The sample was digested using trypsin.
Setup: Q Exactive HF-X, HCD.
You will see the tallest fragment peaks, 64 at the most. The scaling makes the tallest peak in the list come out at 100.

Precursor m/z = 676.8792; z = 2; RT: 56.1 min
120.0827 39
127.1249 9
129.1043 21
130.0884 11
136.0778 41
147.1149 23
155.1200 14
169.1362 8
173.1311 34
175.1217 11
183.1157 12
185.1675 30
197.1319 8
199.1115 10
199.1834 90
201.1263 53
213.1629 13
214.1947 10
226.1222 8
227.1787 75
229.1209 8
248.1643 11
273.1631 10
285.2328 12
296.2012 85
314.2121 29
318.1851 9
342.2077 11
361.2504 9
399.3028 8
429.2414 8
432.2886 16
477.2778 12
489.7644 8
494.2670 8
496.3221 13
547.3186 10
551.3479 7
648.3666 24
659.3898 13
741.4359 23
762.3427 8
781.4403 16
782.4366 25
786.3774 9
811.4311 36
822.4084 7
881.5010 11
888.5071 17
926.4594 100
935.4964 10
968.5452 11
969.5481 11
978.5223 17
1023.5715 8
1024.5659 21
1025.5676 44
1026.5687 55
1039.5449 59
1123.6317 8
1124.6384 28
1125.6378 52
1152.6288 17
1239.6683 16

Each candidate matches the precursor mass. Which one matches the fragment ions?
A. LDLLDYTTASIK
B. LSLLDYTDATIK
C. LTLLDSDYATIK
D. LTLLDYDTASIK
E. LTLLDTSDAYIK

B

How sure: confident, 99%
Explained peaks:
129.1043 → y1-H2O
130.0884 → y1-NH3
136.0778 → Y immonium
147.1149 → y1
173.1311 → a2
183.1157 → b2-H2O
201.1263 → b2
296.2012 → b3-H2O
314.2121 → b3
342.2077 → int. LLD
361.2504 → y3
429.2414 → int. SLLD
432.2886 → y4
547.3186 → y5
648.3666 → y6
811.4311 → y7
926.4594 → y8
1039.5449 → y9
1152.6288 → y10
1239.6683 → y11